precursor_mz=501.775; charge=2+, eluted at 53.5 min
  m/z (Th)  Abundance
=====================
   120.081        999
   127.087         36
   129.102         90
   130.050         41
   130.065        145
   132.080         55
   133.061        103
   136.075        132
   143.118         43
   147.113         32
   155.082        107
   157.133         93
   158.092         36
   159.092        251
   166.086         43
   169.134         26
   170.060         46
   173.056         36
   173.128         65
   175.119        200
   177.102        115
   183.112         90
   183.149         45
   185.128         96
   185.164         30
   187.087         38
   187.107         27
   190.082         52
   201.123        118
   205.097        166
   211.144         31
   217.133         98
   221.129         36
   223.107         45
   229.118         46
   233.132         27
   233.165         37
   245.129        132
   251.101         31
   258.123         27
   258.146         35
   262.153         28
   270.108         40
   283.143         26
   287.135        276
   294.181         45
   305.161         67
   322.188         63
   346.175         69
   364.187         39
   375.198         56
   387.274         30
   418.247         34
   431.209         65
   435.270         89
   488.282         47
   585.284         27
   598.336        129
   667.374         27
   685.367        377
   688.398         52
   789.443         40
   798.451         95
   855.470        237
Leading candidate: FGLSYLFR
Estimated confidence: secure
Not ruled out: none in contention
Formula: C50H71N11O11
Intensity explained: 56%
Backbone bonds with an ion: 7 of 7
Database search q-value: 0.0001
From protein: Leucine-rich PPR motif-containing protein, mitochondrial (Lrpprc, Q6PB66)
Precursor neutral mass: 1001.535 Da
Specificity: one end was not made by the enzyme
Order taken from the database: none
Fragment matches: 120.081 is F immonium, 136.075 is Y immonium, 158.092 is y_1-NH3, 173.128 is int(LS-CO), 175.119 is y_1, 177.102 is a_2, 183.112 is int(LS-H2O), 187.087 is b_2-H2O, 201.123 is int(LS), 205.097 is b_2, 223.107 is int(SY-CO), 251.101 is int(SY), 258.146 is int(GLS), 305.161 is y_2-NH3, 322.188 is y_2, 346.175 is int(LSY-H2O), 364.187 is int(LSY), 418.247 is y_3-NH3, 435.270 is y_3, 598.336 is y_4, 685.367 is y_5, 798.451 is y_6, 855.470 is y_7

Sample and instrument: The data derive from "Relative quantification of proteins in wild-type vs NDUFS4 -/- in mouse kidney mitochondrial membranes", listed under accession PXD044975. The sample was prepared from Mus musculus. Sample conditions: material: kidney mitochondrial membranes; genotype: Ndufs4 knockout (-/-); health: Leigh syndrome model; time: age 4-5 weeks. Digestion enzyme: trypsin. Instrument: Q Exactive HF (fragmentation by HCD).